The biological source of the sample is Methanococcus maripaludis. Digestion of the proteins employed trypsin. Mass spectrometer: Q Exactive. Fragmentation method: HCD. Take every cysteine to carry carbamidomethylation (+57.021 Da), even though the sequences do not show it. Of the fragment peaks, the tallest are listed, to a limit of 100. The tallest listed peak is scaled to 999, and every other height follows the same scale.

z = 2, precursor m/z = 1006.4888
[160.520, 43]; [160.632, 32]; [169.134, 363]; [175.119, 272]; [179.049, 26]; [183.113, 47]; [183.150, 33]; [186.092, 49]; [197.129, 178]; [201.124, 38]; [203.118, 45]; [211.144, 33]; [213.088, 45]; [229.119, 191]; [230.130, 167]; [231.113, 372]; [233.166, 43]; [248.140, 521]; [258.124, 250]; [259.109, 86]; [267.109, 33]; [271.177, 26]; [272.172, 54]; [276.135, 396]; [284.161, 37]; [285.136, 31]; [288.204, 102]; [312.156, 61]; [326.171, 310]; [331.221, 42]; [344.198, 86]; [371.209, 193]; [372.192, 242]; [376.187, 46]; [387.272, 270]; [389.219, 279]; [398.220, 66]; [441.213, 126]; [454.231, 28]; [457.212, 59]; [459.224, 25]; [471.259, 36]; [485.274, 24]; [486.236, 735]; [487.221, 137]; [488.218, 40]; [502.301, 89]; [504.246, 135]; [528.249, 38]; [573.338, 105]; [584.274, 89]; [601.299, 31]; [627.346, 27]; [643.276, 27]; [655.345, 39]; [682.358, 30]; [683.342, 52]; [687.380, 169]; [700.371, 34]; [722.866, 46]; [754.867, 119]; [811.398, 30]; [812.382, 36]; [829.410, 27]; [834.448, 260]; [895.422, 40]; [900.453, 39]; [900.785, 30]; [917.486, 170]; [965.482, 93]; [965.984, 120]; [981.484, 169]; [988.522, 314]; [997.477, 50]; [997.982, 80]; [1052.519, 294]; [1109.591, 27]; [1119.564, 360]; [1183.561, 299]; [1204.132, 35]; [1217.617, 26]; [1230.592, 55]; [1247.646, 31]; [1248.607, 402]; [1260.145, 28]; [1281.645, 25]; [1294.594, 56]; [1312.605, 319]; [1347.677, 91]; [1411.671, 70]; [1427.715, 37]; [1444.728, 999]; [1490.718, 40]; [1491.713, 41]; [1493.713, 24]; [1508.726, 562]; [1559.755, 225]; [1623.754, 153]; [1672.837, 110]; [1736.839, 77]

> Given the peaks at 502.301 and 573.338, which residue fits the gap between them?
For a gap of 71.037, the match is alanine (A), with residue mass 71.037.

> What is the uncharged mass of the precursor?
Mass (neutral) 2010.963 Da, computed as (m/z − 1.00728) × 2.

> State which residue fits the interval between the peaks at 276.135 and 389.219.
It works out to 113.084, which fits leucine or isoleucine (L/I) (residue mass 113.084).

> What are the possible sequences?
- QFLDPVEMAM[+15.9949]FNADVIR | 99%

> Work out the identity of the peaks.
169.134 internal PV-CO; 175.119 y1; 197.129 internal PV; 201.124 internal LD-CO; 213.088 internal DP; 229.119 internal LD; 248.140 a2; 258.124 b2-H2O; 259.109 b2-NH3; 271.177 y2-NH3; 276.135 b2; 288.204 y2; 312.156 internal DPV; 326.171 internal LDP; 371.209 b3-H2O; 372.192 b3-NH3; 376.187 internal FLD; 387.272 y3; 389.219 b3; 457.212 internal PVEM; 485.274 y4-NH3; 486.236 b4-H2O; 487.221 b4-NH3; 502.301 y4; 504.246 b4; 528.249 internal PVEMA; 573.338 y5; 584.274 b5-NH3; 601.299 b5; 682.358 b6-H2O; 683.342 b6-NH3; 687.380 y6; 700.371 b6; 722.866 y13-CH4SO++; 754.867 y13++; 811.398 b7-H2O; 812.382 y14++; 829.410 b7; 834.448 y7; 917.486 y8-CH4SO; 981.484 y8; 988.522 y9-CH4SO; 997.477 precursor-H2O++; 997.982 precursor-NH3++; 1052.519 y9; 1119.564 y10-CH4SO; 1183.561 y10; 1248.607 y11-CH4SO; 1294.594 y11-H2O; 1312.605 y11; 1347.677 y12-CH4SO; 1411.671 y12; 1444.728 y13-CH4SO; 1490.718 y13-H2O; 1491.713 y13-NH3; 1508.726 y13; 1559.755 y14-CH4SO; 1623.754 y14; 1672.837 y15-CH4SO; 1736.839 y15

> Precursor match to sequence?
+4.3 ppm, based on a calculated m/z of 1006.4844.

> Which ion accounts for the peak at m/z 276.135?
The peak at m/z 276.135 belongs to b2, i.e. the first 2 residues (QF), charge 1+.